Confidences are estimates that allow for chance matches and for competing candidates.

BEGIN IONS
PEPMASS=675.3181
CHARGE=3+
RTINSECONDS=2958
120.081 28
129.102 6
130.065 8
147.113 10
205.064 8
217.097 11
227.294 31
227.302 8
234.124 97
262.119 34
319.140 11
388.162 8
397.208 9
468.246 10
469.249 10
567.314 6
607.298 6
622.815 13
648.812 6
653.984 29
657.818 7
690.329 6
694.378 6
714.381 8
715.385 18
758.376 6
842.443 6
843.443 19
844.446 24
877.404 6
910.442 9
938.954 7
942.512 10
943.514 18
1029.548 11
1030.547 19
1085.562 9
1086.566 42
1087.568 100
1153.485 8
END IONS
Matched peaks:
129.102 → y1-18
147.113 → y1
205.064 → b2
607.298 → y15^3+
653.984 → prec-64^3+
690.329 → y11^2+
694.378 → b7-64
758.376 → b7
877.404 → y7
910.442 → y15^2+
938.954 → y16^2+
1153.485 → y9
Best match: M[+15.9949]GPTELLIEM[+15.9949]EDWKGDK
Confidence: probable, 90%
Modifications: oxidation on M1 and oxidation on M10 | Precursor mass error: +2.3 ppm | Cleavages seen: 7 of 16 | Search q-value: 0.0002 | Source protein: Fibrinogen beta chain (FGB, P02675) | Protein positions: 335-351 | Organism: Homo sapiens | Neutral mass: 2022.932 Da
Likely interfering peptide: NFGSVQFVASYK/2 at m/z 673.84, with b2 262.119, b3 319.140, y3 397.208, y4 468.246, y5 567.314, y6 714.381, y7 842.443, y10 1085.562

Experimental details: In terms of species, the sample is from Homo sapiens. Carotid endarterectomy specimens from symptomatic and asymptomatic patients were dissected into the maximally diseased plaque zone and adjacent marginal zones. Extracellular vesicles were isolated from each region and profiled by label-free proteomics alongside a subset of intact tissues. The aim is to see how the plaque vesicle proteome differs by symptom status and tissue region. Enzymatic digestion was performed using trypsin. How were the spectra acquired? On Orbitrap Exploris 480, using HCD.